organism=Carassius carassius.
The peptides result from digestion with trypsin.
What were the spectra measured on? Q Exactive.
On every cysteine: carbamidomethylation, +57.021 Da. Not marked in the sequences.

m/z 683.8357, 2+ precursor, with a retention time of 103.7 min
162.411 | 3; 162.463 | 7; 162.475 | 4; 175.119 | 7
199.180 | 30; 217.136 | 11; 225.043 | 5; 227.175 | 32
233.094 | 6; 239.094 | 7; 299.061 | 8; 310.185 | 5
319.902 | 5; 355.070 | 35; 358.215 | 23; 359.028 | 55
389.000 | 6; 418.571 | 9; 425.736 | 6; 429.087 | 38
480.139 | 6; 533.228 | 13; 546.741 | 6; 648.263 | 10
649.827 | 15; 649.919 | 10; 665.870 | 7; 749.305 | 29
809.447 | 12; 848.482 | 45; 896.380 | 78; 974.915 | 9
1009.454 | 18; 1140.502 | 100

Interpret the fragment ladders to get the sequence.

The precursor m/z of 683.8357 at charge 2+ translates to a neutral mass of 1365.657 Da.

y ions in order from the C-terminus, measured from water plus a proton (19.018):
y1 175.119: +156.101 = R
y 533.228: +358.109 = a stretch that the mass alone does not identify
y 648.263: +115.035 = D
y 749.305: +101.042 = T
y 896.380: +147.075 = F
y 1009.454: +113.074 = L/I
y 1140.502: +131.048 = M
From the last y ion to the intact peptide (MH+): 226.16 = perhaps L/I + L/I

Series: b; read from: N-terminus; start: a proton (1.007):
b2 227.175: +226.168 = perhaps L/I + L/I
b3 358.215: +131.040 = M

Partial sequence: <226.168>MLFTD<358.109>R. I and L are not distinguished.

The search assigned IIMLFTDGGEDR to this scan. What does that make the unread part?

226.168 = II (calculated 226.168)
358.109 = GGED (calculated 358.112)
The whole peptide comes to 1365.660 Da, against 1365.657 measured.

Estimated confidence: 0.99
Peak annotations: 175.119 (y1) | 199.180 (a2) | 227.175 (b2) | 358.215 (b3) | 533.228 (y5) | 648.263 (y6) | 749.305 (y7) | 896.380 (y8) | 1009.454 (y9) | 1140.502 (y10)